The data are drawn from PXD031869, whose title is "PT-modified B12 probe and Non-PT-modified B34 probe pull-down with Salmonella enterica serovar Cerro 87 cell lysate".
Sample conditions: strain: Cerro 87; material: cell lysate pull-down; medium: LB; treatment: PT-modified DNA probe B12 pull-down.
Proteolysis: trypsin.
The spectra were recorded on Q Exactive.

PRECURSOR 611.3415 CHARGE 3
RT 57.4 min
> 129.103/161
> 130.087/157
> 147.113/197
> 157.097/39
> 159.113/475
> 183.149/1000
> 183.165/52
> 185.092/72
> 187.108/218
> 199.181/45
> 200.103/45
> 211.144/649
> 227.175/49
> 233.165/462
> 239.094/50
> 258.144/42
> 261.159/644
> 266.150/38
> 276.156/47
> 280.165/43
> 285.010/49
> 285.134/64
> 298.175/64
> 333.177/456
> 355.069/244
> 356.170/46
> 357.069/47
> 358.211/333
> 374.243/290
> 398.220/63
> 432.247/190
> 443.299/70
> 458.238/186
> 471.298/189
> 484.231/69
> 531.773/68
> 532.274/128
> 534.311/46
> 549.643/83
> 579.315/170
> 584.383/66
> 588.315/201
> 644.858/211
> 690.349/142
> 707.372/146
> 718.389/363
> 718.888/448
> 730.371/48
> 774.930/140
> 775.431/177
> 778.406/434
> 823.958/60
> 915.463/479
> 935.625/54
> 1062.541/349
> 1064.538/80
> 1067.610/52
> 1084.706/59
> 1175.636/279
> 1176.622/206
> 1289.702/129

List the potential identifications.
VSPLFLLFHAQFVGEK
Assignment confidence: very high
Could also be: -

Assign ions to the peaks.
129.103 → y1-H2O
130.087 → y1-NH3
147.113 → y1
157.097 → VG internal
159.113 → a2
183.149 → PL-CO internal
185.092 → SP internal
187.108 → b2
199.181 → LL-CO internal
200.103 → AQ internal
211.144 → PL internal
227.175 → LL internal
233.165 → LF-CO internal
258.144 → y2-H2O
261.159 → LF internal
266.150 → b3-H2O
276.156 → y2
280.165 → SPL-H2O internal
285.134 → FH internal
298.175 → SPL internal
333.177 → y3
356.170 → FHA internal
358.211 → PLF internal
374.243 → LFL internal
398.220 → LFH internal
432.247 → y4
458.238 → y8++
471.298 → PLFL internal
484.231 → FHAQ internal
531.773 → y9++
579.315 → y5
584.383 → PLFLL internal
588.315 → y10++
644.858 → y11++
690.349 → y6-NH3
707.372 → y6
718.389 → y12++
718.888 → y12++ iso1
774.930 → y13++
775.431 → y13++ iso1
778.406 → y7
915.463 → y8
1062.541 → y9
1175.636 → y10

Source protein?
DNA phosphorothioation protein DptG (dptG, E2D682), residues 88 to 103.